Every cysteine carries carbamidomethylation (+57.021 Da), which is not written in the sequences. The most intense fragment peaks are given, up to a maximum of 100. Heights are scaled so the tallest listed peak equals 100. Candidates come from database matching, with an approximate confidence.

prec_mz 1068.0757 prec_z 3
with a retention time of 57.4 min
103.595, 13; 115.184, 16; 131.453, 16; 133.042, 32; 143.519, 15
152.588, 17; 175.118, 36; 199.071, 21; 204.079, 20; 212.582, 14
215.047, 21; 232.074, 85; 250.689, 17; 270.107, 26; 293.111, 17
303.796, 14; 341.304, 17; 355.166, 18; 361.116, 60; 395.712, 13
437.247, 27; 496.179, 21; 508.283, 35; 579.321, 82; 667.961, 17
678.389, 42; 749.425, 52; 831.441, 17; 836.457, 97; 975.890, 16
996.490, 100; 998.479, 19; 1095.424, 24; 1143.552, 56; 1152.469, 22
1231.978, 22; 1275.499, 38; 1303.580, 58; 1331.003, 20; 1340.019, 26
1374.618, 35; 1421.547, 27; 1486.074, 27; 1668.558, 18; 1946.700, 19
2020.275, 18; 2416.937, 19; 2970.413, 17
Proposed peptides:
  ACEYESCLCHEGGDCACFCSAVAAYVR 0.99
Mods: only the fixed ones
Elemental formula: C129H192N38O46S6
Calculated monoisotopic mass: 3201.2177 Da
Intensity explained: 71%
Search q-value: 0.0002
Order not shown by the fragments: A1-C2, C7-L8, C9-D14, Y25-V26
Annotation:
mz,ion
133.042,immonium C(cam)
175.118,y1
204.079,a2
232.074,b2
293.111,internal-EY
361.116,b3
437.247,y3
508.283,y4
579.321,y5
678.389,y6
749.425,y7
836.457,y8
996.490,y9
1095.424,y19^2+
1143.552,y10
1231.978,y21^2+
1275.499,y22^2+
1303.580,y11
1331.003,y23-H2O^2+
1340.019,y23^2+
1374.618,y12
1421.547,y24^2+
1486.074,y25^2+
1668.558,b14

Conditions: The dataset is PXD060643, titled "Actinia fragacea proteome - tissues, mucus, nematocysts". The sample comes from Actinia fragacea. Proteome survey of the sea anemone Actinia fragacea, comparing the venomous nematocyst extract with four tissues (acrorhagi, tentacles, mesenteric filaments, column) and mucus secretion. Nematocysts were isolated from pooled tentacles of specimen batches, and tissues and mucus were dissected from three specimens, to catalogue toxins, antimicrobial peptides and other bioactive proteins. Experimental condition: extract: SDT buffer protein extract, trypsin digest. Digestion protease: trypsin. Analysis was carried out on Q Exactive HF.